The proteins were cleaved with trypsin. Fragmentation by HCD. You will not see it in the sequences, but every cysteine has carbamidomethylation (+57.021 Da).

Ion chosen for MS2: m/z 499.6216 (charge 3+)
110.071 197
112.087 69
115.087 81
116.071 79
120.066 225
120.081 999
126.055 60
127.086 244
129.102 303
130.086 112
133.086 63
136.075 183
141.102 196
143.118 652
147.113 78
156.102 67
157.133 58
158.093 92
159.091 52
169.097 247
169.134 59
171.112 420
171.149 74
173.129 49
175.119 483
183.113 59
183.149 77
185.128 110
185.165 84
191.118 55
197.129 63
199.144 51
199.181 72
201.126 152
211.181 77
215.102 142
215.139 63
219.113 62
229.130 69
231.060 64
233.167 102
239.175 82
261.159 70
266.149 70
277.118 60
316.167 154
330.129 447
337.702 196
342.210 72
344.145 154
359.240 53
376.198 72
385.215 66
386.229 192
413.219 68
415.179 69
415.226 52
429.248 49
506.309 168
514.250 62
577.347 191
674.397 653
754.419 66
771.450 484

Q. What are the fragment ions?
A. [(175.119, "y1"), (359.240, "y3"), (506.309, "y4"), (577.347, "y5"), (674.397, "y6"), (337.702, "y6(2+)"), (771.450, "y7"), (386.229, "y7(2+)"), (171.112, "b2"), (158.093, "y1-17"), (229.130, "y2-17"), (342.210, "y3-17"), (754.419, "y7-17"), (143.118, "a2"), (141.102, "PA-28 internal"), (157.133, "LA-28 internal"), (169.097, "PA internal"), (171.149, "VV-28 internal"), (185.128, "LA internal"), (191.118, "AF-28 internal"), (199.144, "VV internal"), (215.102, "VD internal"), (219.113, "AF internal"), (231.060, "DD internal"), (233.167, "FL-28 internal"), (261.159, "FL internal"), (266.149, "PPA internal"), (316.167, "PAF internal"), (330.129, "VDD internal"), (344.145, "DDI internal"), (413.219, "PPAF internal"), (429.248, "PAFL internal"), (112.087, "imm. R-17"), (120.081, "imm. F")]

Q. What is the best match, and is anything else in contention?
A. AVVDDILPPAFLAR
Probability: 99%

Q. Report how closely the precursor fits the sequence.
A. Theory gives m/z 499.6206; the error is then +2.1 ppm.

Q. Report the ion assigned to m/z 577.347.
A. What appears at m/z 577.347 is y5, namely the last 5 residues (AFLAR), charge 1+.

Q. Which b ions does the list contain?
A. b2.